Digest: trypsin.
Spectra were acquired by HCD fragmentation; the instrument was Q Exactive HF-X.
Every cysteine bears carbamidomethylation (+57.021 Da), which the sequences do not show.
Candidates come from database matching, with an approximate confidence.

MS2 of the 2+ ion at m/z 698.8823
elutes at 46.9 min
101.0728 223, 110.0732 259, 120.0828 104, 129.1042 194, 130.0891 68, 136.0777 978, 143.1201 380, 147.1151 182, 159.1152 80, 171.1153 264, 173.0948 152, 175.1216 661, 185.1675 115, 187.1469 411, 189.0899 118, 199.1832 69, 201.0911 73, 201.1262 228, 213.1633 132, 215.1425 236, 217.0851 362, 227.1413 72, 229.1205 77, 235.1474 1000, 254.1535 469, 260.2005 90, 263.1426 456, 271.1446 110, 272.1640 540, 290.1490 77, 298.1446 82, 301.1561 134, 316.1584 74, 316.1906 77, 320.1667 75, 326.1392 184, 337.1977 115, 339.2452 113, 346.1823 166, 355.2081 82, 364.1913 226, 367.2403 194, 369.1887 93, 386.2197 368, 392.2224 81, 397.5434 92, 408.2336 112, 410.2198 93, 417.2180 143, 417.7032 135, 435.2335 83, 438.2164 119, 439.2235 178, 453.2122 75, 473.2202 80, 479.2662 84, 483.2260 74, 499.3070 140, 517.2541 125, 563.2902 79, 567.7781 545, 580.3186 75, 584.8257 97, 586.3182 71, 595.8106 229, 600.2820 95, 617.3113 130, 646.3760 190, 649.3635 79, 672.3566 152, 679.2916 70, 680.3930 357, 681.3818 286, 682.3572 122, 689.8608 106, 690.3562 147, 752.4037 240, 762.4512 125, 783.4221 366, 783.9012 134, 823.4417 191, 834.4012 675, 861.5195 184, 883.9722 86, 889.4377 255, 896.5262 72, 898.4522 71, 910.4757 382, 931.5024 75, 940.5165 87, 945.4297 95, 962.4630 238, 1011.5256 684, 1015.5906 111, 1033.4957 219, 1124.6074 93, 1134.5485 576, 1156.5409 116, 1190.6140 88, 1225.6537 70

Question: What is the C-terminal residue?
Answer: Arginine, written R.

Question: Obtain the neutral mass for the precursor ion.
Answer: The m/z less the proton mass (1.00728), all multiplied by 2, is 1395.750 Da.

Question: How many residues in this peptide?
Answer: Residues: 12.

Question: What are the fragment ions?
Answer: 110.0732 (immonium H) | 120.0828 (immonium F) | 175.1216 (y_1) | 201.1262 (a_2) | 229.1205 (b_2) | 254.1535 (internal GTI-H2O) | 272.1640 (internal GTI) | 326.1392 (b_3-NH3) | 369.1887 (y_3-NH3) | 386.2197 (y_3) | 392.2224 (y_6(2+)) | 483.2260 (b_5-H2O) | 499.3070 (y_4) | 584.8257 (y_10(2+)) | 646.3760 (y_5) | 689.8608 (parent-H2O(2+)) | 690.3562 (parent-NH3(2+)) | 783.4221 (y_6) | 896.5262 (y_7) | 898.4522 (b_8) | 1011.5256 (b_9)

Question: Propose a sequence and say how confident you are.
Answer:
* DLNGTIHFIPNR: confident, 99%